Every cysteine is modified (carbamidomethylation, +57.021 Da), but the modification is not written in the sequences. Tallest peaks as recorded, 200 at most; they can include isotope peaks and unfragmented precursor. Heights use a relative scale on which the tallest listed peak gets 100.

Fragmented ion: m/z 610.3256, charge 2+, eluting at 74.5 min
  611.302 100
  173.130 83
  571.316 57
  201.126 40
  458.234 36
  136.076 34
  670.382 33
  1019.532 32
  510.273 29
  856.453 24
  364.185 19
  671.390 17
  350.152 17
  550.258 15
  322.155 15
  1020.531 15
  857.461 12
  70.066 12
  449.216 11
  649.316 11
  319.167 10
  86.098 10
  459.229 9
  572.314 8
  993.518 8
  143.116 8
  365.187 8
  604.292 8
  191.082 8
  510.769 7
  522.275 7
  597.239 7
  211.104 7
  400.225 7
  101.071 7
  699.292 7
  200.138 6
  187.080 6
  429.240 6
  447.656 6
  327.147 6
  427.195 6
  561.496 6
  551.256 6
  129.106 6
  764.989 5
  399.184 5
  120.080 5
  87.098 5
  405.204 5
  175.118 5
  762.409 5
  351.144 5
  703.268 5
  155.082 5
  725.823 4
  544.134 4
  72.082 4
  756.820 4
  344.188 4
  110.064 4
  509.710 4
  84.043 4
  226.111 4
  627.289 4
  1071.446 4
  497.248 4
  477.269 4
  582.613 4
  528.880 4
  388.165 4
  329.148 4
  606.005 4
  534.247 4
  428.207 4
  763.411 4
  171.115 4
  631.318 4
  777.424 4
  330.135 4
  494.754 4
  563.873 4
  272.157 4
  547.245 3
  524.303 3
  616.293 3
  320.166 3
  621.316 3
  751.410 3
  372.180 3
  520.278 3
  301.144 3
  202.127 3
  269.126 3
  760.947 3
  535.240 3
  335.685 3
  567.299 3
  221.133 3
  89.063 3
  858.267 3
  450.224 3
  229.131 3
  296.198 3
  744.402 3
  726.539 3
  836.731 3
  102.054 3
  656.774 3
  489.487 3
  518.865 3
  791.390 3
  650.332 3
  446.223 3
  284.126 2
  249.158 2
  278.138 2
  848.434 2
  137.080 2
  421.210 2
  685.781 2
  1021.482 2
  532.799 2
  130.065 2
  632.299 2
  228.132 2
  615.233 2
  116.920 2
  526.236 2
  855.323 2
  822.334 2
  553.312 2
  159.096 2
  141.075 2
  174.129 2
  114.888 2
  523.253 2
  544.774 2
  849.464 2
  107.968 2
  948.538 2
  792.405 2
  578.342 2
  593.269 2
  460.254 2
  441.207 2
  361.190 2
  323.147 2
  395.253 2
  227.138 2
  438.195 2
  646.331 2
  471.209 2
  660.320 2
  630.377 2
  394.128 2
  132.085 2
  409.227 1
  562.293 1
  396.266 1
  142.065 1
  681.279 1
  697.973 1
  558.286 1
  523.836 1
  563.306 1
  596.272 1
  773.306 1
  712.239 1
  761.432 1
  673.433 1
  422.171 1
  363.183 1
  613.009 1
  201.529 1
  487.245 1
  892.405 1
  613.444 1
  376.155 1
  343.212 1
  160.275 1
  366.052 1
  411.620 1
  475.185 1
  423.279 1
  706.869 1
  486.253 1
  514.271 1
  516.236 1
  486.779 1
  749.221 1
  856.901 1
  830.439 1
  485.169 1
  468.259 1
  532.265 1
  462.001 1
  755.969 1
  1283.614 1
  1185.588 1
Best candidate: TVYWVLPGER
Assignment confidence: 0.99
Monoisotopic mass: 1218.6397 Da
Explained intensity: 47%
Cleavages seen: 6 of 9
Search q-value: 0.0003
Measured neutral mass: 1218.637 Da
Stretches of unproven order: T1-V2, P7-E9
Peaks accounted for: 175.118: y1 +R; 458.234: y4 +PGE; 571.316: y5 +L; 670.382: y6 +V; 856.453: y7 +W; 1019.532: y8 +Y; 510.273: y8++; 201.126: b2 +TV; 364.185: b3 +Y; 550.258: b4 +W; 762.409: b6 +VL; 441.207: y4-NH3; 553.312: y5-H2O; 631.318: b5-H2O; 744.402: b6-H2O; 173.130: a2; 155.082: internal-PG; 284.126: internal-PGE; 449.216: internal-VYW; 70.066: imm(P); 72.082: imm(V); 84.043: imm(E-H2O); 86.098: imm(L/I); 102.054: imm(E); 136.076: imm(Y); 137.080: imm(Y) M+1; 202.127: b2 M+1; 365.187: b3 M+1; 551.256: b4 M+1; 572.314: y5 M+1; 671.390: y6 M+1; 763.411: b6 M+1; 857.461: y7 M+1; 1020.531: y8 M+1

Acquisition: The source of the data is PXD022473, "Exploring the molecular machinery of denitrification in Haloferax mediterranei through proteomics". organism=Haloferax mediterranei ATCC 33500. Recorded for this sample: strain: R-4 (ATCC 33500); material: membrane fraction (detergent micelles); genotype: wild type; treatment: anaerobic with 50 mM nitrate (denitrifying); time: 6 days anaerobic incubation; medium: 20% salt water with 0.5% yeast extract; extract: Triton X-100 solubilised membrane proteins; method: reversed-phase peptide LC, positive ESI QTOF, Auto MS/MS. Enzyme used for proteolysis: trypsin. How were the ions fragmented? By CID.